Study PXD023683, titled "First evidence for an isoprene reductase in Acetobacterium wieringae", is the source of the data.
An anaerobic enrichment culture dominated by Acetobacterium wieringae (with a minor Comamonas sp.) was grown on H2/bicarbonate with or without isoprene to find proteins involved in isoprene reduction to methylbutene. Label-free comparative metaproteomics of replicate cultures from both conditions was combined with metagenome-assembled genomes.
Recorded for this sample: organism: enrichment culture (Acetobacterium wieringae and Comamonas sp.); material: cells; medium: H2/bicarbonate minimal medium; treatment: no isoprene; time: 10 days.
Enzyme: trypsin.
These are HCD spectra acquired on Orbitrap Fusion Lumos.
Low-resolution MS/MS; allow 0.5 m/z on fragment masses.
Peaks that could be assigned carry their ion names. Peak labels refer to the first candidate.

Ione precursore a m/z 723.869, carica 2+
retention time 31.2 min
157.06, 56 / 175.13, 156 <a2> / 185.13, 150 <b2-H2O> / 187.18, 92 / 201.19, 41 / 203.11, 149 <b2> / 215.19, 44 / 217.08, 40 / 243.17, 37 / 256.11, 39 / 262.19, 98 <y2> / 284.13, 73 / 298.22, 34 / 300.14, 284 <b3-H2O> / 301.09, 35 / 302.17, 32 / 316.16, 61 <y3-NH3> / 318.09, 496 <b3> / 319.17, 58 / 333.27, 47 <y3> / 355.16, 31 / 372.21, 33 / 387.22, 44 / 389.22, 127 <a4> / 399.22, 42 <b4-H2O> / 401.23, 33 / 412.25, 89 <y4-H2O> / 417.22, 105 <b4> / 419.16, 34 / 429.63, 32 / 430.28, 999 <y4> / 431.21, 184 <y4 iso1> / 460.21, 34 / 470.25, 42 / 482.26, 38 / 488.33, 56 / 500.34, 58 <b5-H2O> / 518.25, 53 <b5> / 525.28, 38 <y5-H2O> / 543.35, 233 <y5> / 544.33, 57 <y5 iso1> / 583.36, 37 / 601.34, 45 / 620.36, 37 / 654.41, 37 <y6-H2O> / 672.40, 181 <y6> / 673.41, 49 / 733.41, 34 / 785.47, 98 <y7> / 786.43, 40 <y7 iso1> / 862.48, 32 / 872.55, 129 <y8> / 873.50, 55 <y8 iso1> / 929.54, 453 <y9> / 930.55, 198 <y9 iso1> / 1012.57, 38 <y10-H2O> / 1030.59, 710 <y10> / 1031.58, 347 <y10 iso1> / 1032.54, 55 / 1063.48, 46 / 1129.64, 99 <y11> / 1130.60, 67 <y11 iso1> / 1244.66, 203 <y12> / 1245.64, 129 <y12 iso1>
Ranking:
- TTDVTGSIELPADK | 0.99
Mods: none | Elemental formula: C61H103N15O25 | Calculated mass: 1445.7250 Da | Matched intensity: 83% | Bond coverage: 11 of 13 | Measured neutral mass: 1445.723 Da | Stretches of unproven order: D13-K14